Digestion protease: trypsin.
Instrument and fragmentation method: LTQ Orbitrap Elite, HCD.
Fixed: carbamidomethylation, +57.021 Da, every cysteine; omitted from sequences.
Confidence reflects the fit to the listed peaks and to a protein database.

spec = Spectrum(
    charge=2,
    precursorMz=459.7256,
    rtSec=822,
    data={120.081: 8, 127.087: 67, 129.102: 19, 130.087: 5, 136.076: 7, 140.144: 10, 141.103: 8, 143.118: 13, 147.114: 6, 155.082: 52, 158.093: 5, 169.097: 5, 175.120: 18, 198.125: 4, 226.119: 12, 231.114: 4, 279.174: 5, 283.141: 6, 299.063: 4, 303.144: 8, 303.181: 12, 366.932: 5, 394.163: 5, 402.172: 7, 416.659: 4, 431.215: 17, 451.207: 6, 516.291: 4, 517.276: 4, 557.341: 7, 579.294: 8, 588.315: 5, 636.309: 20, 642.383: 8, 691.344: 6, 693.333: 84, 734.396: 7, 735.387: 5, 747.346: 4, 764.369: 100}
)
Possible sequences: {"GPAGGFEQR": "99%"}
Modifications: none
Elemental formula: C39H59N13O13
Theoretical neutral mass: 917.4355 Da
Mass error: +1.2 ppm
Intensity explained: 75%
Cleavages seen: 7 of 8
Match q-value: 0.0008
Neutral mass: 917.437 Da
Fragment ions:
- 120.081: imm(F)
- 127.087: a2
- 141.103: internal-PA-CO
- 155.082: b2
- 158.093: y1-NH3
- 169.097: internal-PA
- 175.120: y1
- 198.125: a3
- 226.119: b3
- 283.141: b4
- 303.181: y2
- 431.215: y8++
- 451.207: parent-NH3++
- 579.294: y4
- 636.309: y5
- 693.333: y6
- 747.346: y7-NH3
- 764.369: y7